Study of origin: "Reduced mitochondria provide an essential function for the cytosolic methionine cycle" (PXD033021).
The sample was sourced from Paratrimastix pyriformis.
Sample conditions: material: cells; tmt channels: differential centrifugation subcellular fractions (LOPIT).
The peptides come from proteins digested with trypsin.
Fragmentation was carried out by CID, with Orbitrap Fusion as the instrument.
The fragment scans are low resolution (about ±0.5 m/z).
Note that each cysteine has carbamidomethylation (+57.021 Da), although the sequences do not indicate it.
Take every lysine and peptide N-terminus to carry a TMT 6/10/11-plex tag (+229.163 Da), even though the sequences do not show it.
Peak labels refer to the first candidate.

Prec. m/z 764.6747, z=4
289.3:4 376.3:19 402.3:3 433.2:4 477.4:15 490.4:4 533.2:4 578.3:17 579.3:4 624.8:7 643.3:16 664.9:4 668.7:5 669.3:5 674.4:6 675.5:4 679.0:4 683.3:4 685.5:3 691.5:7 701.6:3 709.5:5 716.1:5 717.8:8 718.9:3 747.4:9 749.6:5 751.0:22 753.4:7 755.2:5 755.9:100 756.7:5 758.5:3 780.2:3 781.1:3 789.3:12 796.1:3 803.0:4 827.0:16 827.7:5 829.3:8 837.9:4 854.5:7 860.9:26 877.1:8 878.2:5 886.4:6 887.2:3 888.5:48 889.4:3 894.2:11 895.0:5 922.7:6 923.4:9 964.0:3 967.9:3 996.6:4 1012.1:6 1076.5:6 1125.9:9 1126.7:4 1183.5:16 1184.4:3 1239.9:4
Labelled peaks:
y(1) +K	376.3
y(2) +T	477.4
y(3) +T	578.3
y(4) +L	691.5
b(10)^2+	643.3
b(13)^2+ +AGF	781.1
b(17)^2+	1012.1
b(19)^2+ +QV	1125.9
b(21)^2+ +DL	1239.9
y(6)-NH3	888.5
a(1)	289.3
b(20)^2+ or y(20)^2+	1183.5
y(3) M+1	579.3
y(6)-NH3 M+1	889.4
Match: SEEDLPTANVAGFLHIVQVDLTTK
Chance of being right: 0.99
PTMs: only the fixed ones; Chemical formula: C131[13C]8H225N31[15N]2O43; Backbone bonds with an ion: 8 of 23; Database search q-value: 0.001; Protein match: Protein CLP1 homolog (PAPYR_3092, A0ABQ8UU00); Neutral mass: 3054.670 Da